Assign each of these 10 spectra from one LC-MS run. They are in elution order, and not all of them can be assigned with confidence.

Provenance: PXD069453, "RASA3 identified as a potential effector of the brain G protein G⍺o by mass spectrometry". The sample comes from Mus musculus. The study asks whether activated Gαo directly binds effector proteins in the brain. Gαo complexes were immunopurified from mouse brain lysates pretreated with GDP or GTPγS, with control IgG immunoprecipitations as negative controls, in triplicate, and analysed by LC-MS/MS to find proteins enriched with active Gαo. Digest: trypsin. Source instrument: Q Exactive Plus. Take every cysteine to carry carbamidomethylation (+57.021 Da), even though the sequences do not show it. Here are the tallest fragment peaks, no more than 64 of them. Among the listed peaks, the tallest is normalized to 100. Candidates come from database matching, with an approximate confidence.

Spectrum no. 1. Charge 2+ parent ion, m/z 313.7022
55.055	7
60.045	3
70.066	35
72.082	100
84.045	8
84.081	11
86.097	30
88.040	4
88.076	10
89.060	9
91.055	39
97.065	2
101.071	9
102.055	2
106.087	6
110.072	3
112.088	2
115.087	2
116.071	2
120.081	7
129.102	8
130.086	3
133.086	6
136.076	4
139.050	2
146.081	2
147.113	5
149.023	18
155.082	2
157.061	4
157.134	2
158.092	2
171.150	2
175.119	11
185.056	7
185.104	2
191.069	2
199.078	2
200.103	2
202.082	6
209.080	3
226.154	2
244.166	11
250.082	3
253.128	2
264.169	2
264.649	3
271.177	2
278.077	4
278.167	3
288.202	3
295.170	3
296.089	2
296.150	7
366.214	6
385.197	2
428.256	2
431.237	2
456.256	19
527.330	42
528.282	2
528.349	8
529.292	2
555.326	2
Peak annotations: none
Best candidate: no peptide assigned

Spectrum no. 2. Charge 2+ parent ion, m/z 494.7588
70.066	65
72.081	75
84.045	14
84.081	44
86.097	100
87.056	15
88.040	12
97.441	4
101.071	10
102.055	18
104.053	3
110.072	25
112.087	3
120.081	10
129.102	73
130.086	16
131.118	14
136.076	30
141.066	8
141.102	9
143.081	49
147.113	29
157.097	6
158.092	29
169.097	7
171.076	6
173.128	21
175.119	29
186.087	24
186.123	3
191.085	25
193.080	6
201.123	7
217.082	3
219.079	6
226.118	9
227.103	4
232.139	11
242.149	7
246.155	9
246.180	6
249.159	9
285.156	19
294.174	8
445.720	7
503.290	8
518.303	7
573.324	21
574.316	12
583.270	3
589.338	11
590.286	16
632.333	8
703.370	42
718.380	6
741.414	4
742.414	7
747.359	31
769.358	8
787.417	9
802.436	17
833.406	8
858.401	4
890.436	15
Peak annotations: none
Best candidate: no reliable match

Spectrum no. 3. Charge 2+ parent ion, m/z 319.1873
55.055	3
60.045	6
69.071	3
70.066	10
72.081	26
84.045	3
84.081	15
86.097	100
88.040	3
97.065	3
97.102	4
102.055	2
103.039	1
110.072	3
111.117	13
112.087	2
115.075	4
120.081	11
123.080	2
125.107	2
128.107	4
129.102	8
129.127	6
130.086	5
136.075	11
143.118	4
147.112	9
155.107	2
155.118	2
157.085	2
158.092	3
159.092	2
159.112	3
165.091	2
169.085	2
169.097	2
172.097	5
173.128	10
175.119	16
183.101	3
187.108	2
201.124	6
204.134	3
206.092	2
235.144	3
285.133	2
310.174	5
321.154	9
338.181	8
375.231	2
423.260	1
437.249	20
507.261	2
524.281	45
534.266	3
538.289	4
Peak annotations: none
Best candidate: no reliable match

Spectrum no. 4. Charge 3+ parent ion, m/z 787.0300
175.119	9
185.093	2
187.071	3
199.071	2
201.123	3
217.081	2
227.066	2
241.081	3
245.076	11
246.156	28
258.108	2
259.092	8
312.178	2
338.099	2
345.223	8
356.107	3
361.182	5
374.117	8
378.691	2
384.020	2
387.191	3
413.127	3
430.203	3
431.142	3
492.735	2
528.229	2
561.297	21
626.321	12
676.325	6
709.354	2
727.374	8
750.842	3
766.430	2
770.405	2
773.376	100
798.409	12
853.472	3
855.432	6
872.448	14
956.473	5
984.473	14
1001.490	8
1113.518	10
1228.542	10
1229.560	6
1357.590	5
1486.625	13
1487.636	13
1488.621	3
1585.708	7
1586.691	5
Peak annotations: none
Best candidate: not identified

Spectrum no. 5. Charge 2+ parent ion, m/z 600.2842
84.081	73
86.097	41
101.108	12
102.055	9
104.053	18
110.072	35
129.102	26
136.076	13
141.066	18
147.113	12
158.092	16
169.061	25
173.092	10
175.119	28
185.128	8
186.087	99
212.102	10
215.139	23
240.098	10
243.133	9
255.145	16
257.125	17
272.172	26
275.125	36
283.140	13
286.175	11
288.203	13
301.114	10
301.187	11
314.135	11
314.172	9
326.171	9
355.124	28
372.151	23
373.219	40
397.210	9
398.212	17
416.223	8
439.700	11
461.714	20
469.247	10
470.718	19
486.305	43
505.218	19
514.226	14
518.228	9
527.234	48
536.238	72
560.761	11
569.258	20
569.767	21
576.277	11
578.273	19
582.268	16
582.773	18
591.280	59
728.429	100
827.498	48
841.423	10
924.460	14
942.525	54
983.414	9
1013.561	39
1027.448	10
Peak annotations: none
Best candidate: unidentified
A peptide near this m/z would explain some peaks: ANADVEIITPR [z=2] - y1 175.119, b2 186.087, b3 257.125, y2 272.172, b4 372.151, y3 373.219, y4 486.305, y6 728.429, y7 827.498, y8 942.525, y9 1013.561

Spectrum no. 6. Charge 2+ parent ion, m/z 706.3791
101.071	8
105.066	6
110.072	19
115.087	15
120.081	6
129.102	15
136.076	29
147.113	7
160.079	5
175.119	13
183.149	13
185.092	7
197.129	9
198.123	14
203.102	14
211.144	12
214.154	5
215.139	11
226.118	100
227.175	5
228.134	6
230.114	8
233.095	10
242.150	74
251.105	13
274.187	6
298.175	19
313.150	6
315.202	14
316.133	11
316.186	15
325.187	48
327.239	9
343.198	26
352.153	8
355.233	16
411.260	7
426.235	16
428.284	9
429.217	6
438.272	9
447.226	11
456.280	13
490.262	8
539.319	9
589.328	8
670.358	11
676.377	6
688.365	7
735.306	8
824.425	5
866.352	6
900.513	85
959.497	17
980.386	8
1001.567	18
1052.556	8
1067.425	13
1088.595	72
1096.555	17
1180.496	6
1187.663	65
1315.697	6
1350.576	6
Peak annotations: none
Best candidate: unidentified

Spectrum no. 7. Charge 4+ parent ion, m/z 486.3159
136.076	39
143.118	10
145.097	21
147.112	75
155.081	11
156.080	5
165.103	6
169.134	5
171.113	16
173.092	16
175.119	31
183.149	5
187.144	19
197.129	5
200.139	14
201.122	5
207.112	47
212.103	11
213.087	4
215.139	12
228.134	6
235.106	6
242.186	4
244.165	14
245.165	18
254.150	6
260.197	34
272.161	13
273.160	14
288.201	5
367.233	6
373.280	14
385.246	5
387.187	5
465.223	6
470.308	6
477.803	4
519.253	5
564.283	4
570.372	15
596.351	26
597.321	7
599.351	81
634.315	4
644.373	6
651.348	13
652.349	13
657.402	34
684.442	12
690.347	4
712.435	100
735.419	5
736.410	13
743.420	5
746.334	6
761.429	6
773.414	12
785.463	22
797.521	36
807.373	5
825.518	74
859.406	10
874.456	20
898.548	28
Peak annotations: none
Best candidate: none found

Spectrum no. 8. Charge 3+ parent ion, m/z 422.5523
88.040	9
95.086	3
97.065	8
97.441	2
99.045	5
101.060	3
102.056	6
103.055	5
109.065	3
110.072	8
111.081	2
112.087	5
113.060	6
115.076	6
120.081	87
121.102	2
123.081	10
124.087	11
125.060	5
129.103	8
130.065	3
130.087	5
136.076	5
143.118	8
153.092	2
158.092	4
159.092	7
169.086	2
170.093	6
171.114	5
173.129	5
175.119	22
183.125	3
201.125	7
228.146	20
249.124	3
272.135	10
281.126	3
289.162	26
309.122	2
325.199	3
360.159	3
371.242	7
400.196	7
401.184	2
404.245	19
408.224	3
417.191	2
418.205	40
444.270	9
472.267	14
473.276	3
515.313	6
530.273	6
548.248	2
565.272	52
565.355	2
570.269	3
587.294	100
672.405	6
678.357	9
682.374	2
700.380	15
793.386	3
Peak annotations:
b5: 587.294
F immonium: 120.081
y4: 565.272
y3: 418.205
y2: 289.162
y1: 175.119
b2: 228.146
b6: 700.380
b4: 472.267
y2-NH3: 272.135
D immonium: 88.040
y5: 678.357
a4: 444.270
y3-H2O: 400.196
E immonium: 102.056
R-NH3 immonium: 112.087
y1-NH3: 158.092
b3: 325.199
b5-NH3: 570.269
internal-PFD: 360.159
y6: 793.386
y4-NH3: 548.248
b6-H2O: 682.374
Best candidate: RAPFDLFENR picked at isotope +1 - fairly confident
Formula: C57H85N17O16
Matched intensity: 68%

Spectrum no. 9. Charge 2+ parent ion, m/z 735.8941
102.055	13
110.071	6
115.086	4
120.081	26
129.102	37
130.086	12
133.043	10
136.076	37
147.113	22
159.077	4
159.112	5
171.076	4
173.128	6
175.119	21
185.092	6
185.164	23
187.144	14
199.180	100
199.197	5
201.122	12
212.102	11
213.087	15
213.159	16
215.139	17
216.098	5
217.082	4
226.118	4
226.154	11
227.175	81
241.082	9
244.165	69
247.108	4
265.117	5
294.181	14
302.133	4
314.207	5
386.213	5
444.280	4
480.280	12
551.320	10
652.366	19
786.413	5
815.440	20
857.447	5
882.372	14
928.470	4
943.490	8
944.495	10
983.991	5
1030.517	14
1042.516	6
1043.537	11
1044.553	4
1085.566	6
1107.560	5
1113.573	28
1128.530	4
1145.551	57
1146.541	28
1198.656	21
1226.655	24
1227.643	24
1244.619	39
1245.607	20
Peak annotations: none
Best candidate: unidentified

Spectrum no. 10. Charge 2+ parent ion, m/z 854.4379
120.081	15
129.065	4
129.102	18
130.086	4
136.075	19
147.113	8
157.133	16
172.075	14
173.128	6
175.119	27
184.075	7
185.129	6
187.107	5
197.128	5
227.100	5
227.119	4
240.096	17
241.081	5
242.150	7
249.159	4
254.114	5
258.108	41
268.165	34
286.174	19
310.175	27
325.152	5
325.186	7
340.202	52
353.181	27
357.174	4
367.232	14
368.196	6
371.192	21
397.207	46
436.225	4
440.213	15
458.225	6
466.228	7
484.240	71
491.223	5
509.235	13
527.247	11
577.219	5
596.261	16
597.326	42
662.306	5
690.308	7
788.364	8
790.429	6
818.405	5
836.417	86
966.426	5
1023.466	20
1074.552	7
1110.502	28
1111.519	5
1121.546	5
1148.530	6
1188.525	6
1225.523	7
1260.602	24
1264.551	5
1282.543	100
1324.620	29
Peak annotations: none
Best candidate: no confident match